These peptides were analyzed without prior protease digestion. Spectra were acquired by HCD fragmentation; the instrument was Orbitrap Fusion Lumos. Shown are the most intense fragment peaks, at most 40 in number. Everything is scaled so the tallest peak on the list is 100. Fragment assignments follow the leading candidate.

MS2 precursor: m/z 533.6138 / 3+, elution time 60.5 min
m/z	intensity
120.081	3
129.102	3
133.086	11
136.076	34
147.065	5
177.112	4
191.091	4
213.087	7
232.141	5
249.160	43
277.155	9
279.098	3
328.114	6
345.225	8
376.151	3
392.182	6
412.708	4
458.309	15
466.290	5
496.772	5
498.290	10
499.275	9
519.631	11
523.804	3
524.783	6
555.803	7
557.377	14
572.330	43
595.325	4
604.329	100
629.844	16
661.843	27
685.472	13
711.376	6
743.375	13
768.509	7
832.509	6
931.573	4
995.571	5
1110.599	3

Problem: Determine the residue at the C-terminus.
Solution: R, that is, arginine.

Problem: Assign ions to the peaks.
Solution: 232.141 = y2; 345.225 = y3; 458.309 = y4; 557.377 = y5; 685.472 = y6; 832.509 = y7; 995.571 = y8; 498.290 = y8²⁺; 1110.599 = y9; 555.803 = y9²⁺; 604.329 = y10²⁺; 661.843 = y11²⁺; 743.375 = y12²⁺; 277.155 = b2; 392.182 = b3; 768.509 = y7-CH4SO; 931.573 = y8-CH4SO; 466.290 = y8-CH4SO²⁺; 523.804 = y9-CH4SO²⁺; 572.330 = y10-CH4SO²⁺; 595.325 = y10-H2O²⁺; 629.844 = y11-CH4SO²⁺; 711.376 = y12-CH4SO²⁺; 249.160 = a2; 213.087 = int DP; 279.098 = int YD; 328.114 = int DPD; 376.151 = int YDP; 136.076 = imm(Y)

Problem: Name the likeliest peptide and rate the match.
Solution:
#1 LYDPDYM[+15.9949]KVILGR | 0.99

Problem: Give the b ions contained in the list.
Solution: b2 and b3.